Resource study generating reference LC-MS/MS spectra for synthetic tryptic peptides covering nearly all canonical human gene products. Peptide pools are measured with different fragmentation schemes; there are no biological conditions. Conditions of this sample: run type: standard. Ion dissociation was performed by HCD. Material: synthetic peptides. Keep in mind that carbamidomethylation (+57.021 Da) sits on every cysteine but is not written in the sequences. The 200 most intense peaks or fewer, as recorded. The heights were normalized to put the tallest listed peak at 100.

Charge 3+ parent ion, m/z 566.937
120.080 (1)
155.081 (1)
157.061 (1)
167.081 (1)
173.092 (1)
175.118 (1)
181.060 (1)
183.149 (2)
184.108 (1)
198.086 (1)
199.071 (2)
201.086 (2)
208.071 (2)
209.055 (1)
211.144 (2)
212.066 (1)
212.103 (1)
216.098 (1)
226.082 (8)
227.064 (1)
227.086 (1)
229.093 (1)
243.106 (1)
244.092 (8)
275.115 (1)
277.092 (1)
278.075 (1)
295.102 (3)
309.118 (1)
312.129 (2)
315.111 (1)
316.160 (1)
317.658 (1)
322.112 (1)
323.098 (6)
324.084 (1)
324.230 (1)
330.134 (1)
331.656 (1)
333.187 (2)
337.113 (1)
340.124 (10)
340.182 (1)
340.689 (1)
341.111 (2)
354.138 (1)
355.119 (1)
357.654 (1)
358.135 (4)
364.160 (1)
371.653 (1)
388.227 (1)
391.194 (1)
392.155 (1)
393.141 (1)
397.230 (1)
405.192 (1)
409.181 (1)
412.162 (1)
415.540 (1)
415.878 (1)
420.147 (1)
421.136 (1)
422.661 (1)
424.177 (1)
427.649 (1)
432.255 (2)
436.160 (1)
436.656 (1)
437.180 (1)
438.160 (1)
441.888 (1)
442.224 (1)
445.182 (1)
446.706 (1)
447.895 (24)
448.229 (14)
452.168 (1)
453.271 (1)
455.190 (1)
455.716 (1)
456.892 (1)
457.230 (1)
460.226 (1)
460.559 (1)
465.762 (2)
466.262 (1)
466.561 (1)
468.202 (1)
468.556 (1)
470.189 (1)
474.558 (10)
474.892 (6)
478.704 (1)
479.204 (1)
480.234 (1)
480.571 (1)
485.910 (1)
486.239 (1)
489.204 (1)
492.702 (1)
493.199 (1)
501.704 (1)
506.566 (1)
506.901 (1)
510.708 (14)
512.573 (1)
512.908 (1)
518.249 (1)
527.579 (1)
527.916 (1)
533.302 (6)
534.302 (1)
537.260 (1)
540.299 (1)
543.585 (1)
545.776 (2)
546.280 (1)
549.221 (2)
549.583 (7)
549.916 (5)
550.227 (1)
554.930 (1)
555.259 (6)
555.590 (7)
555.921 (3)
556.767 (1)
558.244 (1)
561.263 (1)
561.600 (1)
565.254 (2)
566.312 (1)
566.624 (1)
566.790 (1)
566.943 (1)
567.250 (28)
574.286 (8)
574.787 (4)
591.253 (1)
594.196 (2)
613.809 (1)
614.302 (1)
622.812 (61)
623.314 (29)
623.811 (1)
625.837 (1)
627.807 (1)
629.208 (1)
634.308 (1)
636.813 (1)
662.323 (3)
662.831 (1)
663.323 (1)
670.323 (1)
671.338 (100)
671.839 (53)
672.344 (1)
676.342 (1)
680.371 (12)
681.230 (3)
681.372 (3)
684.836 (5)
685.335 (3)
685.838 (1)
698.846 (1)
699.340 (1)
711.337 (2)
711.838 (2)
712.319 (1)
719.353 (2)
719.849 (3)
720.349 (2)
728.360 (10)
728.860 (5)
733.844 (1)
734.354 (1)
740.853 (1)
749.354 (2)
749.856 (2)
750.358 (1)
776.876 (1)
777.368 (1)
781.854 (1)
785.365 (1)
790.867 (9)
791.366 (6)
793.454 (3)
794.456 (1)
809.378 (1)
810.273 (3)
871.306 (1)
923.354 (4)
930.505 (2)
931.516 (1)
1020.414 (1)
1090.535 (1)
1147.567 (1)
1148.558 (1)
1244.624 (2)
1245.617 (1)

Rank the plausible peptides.
ENNPPGCHIFTVSAR
Estimated confidence: 99%

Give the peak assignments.
120.080 -> immonium F, 155.081 -> int PG, 175.118 -> y1, 184.108 -> int NP-CO, 212.103 -> int NP, 216.098 -> a2, 226.082 -> b2-H2O, 227.064 -> b2-NH3, 227.086 -> b2-H2O iso1, 229.093 -> int NN, 244.092 -> b2, 315.111 -> int PGC, 316.160 -> y3-NH3, 333.187 -> y3, 340.124 -> b3-H2O, 340.689 -> y6(2+), 341.111 -> b3-NH3, 355.119 -> int GCH, 358.135 -> b3, 388.227 -> y7-H2O(2+), 397.230 -> y7(2+), 412.162 -> int PPGC, 432.255 -> y4, 437.180 -> b4-H2O, 438.160 -> b4-NH3, 447.895 -> y12(3+), 448.229 -> y12(3+) iso1, 452.168 -> int PGCH, 455.190 -> b4, 465.762 -> y8(2+), 466.262 -> y8(2+) iso1, 468.202 -> int GCHI, 485.910 -> y13(3+), 501.704 -> b9-NH3(2+), 533.302 -> y5, 534.302 -> y5 iso1, 537.260 -> y9-NH3(2+), 545.776 -> y9(2+), 546.280 -> y9(2+) iso1, 549.221 -> int PPGCH, 550.227 -> int PPGCH iso1, 558.244 -> int CHIF, 561.263 -> parent-NH3(3+), 561.600 -> parent-NH3(3+) iso1, 565.254 -> int PGCHI, 574.286 -> y10(2+), 574.787 -> y10(2+) iso1, 591.253 -> b6-H2O, 613.809 -> y11-H2O(2+), 614.302 -> y11-NH3(2+), 622.812 -> y11(2+), 623.314 -> y11(2+) iso1, 623.811 -> y11(2+) iso2, 671.338 -> y12(2+), 671.839 -> y12(2+) iso1, 672.344 -> y12(2+) iso2, 680.371 -> y6, 681.372 -> y6 iso1, 712.319 -> int PGCHIF, 719.353 -> y13-H2O(2+), 719.849 -> y13-NH3(2+), 720.349 -> y13-NH3(2+) iso1, 728.360 -> y13(2+), 728.860 -> y13(2+) iso1, 793.454 -> y7, 794.456 -> y7 iso1, 930.505 -> y8, 931.516 -> y8 iso1, 1090.535 -> y9, 1147.567 -> y10, 1244.624 -> y11, 1245.617 -> y11 iso1